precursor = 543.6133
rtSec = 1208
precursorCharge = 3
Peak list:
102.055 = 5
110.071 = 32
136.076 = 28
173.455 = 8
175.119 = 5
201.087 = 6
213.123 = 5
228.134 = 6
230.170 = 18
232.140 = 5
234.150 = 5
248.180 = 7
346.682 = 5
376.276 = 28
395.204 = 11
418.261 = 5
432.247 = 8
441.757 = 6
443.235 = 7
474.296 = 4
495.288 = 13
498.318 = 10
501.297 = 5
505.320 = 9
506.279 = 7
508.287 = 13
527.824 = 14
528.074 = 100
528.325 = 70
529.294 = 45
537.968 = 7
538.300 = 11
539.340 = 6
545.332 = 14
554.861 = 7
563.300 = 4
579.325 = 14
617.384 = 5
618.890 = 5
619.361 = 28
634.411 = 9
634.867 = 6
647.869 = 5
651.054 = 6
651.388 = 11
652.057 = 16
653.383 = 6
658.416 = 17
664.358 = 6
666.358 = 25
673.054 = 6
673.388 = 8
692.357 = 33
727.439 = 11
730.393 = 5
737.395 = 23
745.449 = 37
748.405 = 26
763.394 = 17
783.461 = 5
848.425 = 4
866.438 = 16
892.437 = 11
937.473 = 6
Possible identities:
* (tmt)-NGQYAEASALYGR (0.99)
Modifications: a TMT 6/10/11-plex tag on the N-terminus
Molecular formula: C68[13C]4H110N19[15N]O23
Calculated monoisotopic mass: 1627.8157 Da
Matched intensity: 32%
Backbone bonds with an ion: 10 of 12
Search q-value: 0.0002
Organism: Homo sapiens
Observed mass: 1627.818 Da
Explained peaks: {"102.06": "imm. E", "136.08": "imm. Y", "175.12": "y1", "230.17": "intact tag", "232.14": "y2", "395.20": "y3", "501.30": "a3", "508.29": "y4", "529.29": "b3", "579.33": "y5", "664.36": "a4", "666.36": "y6", "692.36": "b4", "737.40": "y7", "763.39": "b5", "848.43": "y8-H2O", "866.44": "y8", "892.44": "b6", "937.47": "y9"}

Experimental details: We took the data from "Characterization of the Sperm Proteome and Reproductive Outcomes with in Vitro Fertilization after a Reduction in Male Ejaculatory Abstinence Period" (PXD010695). Sampled organism(s): Homo sapiens. The sample: material: sperm from semen; clinical group: normal. Protease: trypsin. Mass spectrometer Orbitrap Fusion, fragmentation HCD.